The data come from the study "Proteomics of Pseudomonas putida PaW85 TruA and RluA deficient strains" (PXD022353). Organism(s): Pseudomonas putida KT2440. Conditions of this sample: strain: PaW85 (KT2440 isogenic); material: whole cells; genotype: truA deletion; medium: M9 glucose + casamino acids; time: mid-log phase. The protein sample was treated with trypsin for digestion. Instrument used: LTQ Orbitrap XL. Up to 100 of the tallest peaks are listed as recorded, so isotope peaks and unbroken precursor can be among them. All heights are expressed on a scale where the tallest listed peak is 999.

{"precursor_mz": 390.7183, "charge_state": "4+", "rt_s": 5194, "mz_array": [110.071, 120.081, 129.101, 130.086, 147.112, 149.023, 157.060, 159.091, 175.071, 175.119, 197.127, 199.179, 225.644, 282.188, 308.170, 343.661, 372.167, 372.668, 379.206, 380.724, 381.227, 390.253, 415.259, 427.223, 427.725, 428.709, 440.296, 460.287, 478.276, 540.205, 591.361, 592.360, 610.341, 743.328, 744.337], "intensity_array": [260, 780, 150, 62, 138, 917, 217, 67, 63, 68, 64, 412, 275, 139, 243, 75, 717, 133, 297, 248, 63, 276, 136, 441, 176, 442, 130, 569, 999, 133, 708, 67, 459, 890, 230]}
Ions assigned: 110.07 immonium H, 129.10 y1-H2O+, 130.09 y1-NH3+, 147.11 y1+, 308.17 b3+, 343.66 y6++, 372.17 y7++, 372.67 y7++ isotope, 379.21 b4+, 428.71 y8++, 478.28 b5+, 591.36 b6+, 592.36 b6+ isotope, 743.33 y7+, 744.34 y7+ isotope
Best hit: LGHAVILLGSEHEGK
Match confidence: 99%
Mods: none
Elemental formula: C69H114N20O21
Theoretical neutral mass: 1558.8467 Da
Precursor error: -1.7 ppm
Explained intensity: 49%
Organism: Pseudomonas putida
Measured neutral mass: 1558.844 Da
Residues whose order the peaks leave open: L1-H3, S10-G14